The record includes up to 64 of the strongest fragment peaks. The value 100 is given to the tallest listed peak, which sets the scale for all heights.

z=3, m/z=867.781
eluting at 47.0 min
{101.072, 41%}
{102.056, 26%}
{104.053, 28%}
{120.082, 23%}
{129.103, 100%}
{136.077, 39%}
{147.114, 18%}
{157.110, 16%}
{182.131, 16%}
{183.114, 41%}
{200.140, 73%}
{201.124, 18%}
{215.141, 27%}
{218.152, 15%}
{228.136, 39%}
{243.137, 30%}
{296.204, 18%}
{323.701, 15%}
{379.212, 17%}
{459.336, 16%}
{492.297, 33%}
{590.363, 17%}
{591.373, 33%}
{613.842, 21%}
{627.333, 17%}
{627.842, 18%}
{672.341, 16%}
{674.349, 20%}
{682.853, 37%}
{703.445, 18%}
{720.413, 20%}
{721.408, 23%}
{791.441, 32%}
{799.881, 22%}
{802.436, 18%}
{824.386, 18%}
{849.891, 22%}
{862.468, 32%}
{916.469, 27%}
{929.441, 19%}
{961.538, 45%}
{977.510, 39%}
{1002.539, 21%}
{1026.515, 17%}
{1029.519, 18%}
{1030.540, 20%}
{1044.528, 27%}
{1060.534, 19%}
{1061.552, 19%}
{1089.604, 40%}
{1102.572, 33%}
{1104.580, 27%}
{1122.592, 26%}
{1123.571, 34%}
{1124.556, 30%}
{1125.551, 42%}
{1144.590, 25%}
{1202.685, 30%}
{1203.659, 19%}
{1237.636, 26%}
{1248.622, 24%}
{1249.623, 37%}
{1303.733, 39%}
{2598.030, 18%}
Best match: LLDLDHQSTVNQLM(ox)DAAEVLGFR
Confidence: 90%
Runners-up: none
Modifications: oxidation on M14
Share of listed intensity explained: 31%
From protein: Uncharacterized protein (C3Y92_20560, A0A4P6HQR3)
Assigned peaks: 101.07 -> immonium Q | 102.06 -> immonium E | 104.05 -> immonium M | 120.08 -> immonium F | 157.11 -> y1-H2O | 379.21 -> y3 | 492.30 -> y4 | 591.37 -> y5 | 674.35 -> y12-H2O^2 | 682.85 -> b12^2 | 720.41 -> y6 | 791.44 -> y7 | 862.47 -> y8 | 977.51 -> y9 | 1104.58 -> b10-H2O | 1122.59 -> b10 | 1124.56 -> y10 | 1125.55 -> y10 M+1 | 1237.64 -> y11
Further peaks fit a co-eluting peptide: QVLDNLTMEKSDLEMQYETLQEELMALKK (4+, m/z 868.44): 147.11 -> y1 | 228.14 -> b2 | 459.34 -> y4 | 1089.60 -> y9 | 1202.69 -> y10 | 1303.73 -> y11

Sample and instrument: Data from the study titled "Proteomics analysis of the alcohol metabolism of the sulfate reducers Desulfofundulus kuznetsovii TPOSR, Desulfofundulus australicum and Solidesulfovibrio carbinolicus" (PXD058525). Conditions of this sample: material: cells; genotype: wild type; treatment: electron donor: methanol; dose: 20 mM; medium: sulfate basal medium with cobalt and vitamin B12; time: mid-exponential phase. The peptides result from digestion with trypsin. The instrument in this experiment was Orbitrap Exploris 480; ions were fragmented by HCD.